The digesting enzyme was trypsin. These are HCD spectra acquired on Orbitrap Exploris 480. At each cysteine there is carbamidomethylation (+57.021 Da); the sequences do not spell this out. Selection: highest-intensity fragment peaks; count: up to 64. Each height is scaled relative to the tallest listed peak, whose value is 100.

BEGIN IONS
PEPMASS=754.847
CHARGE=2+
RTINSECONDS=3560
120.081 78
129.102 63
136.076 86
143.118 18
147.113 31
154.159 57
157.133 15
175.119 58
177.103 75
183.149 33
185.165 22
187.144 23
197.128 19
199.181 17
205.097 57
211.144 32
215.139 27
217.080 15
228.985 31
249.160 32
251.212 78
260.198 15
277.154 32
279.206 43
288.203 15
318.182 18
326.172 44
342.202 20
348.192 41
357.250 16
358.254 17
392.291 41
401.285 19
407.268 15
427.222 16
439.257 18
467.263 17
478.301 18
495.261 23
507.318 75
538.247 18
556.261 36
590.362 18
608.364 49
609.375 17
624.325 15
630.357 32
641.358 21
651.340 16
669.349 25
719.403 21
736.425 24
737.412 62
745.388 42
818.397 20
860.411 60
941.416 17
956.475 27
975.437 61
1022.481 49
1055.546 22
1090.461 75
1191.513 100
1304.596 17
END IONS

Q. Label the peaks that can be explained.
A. 175.119 = y1 +R, 288.203 = y2 +I, 401.285 = y3 +I, 630.357 = y5 +ND, 745.388 = y6 +D, 860.411 = y7 +N(+0.98), 975.437 = y8 +D, 1090.461 = y9 +D, 1191.513 = y10 +T, 1304.596 = y11 +L, 205.097 = b2 +GF, 318.182 = b3 +L, 177.103 = a2, 342.202 = int(DII), 120.081 = imm F

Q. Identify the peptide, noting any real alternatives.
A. {"GFLTDDN(+0.98)DNDIIR": 0.99}

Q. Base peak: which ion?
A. The ion y10 gives the peak at m/z 1191.513; it corresponds to the last 10 residues (TDDNDNDIIR), charge 1+.

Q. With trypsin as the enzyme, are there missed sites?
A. No, none.